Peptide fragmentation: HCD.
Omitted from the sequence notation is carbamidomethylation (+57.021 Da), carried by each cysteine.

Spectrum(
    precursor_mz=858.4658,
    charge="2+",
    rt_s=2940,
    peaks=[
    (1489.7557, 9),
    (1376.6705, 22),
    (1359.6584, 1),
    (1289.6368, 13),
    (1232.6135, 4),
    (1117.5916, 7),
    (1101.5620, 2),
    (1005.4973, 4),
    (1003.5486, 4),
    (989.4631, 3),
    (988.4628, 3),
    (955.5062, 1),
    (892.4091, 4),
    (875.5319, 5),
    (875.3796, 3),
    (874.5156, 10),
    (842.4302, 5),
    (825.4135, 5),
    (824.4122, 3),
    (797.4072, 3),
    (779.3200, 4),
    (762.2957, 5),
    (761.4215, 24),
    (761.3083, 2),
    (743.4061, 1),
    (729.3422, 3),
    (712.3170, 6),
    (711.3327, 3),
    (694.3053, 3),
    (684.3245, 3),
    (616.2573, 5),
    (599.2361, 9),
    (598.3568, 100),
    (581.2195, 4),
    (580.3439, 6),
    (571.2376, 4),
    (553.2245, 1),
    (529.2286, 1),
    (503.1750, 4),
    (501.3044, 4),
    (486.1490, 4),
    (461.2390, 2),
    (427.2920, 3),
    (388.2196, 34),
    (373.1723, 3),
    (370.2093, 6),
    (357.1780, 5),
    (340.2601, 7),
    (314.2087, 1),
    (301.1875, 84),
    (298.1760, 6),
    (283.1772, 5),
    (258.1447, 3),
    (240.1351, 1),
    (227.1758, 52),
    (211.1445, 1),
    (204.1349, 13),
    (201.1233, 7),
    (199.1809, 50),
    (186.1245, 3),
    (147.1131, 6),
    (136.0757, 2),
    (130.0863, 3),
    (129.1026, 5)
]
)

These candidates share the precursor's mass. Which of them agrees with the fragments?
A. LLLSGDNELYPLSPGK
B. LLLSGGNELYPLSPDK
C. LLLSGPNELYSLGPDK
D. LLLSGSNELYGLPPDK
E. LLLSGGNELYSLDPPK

A, peptide LLLSGDNELYPLSPGK.

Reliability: 0.99
Peak labels: 598.3568 = y6; 301.1875 = y3; 227.1758 = b2; 199.1809 = a2; 388.2196 = y4; 761.4215 = y7; 1376.6705 = y13; 204.1349 = y2; 1289.6368 = y12; 1489.7557 = y14; 1117.5916 = y10; 201.1233 = internal LS; 340.2601 = b3; 147.1131 = y1; 580.3439 = y6-H2O; 370.2093 = y4-H2O; 298.1760 = internal PLS; 842.4302 = b8; 357.1780 = internal NEL; 283.1772 = y3-H2O; 129.1026 = y1-H2O; 1232.6135 = y11; 1003.5486 = y9; 501.3044 = y5; 373.1723 = internal LSGD; 427.2920 = b4; 130.0863 = y1-NH3; 258.1447 = internal LSG; 824.4122 = b8-H2O; 186.1245 = y2-H2O; 461.2390 = internal YPLS; 136.0757 = imm. Y; 240.1351 = internal LSG-H2O; 314.2087 = internal LLS; 211.1445 = internal PL; 955.5062 = b9; 743.4061 = y7-H2O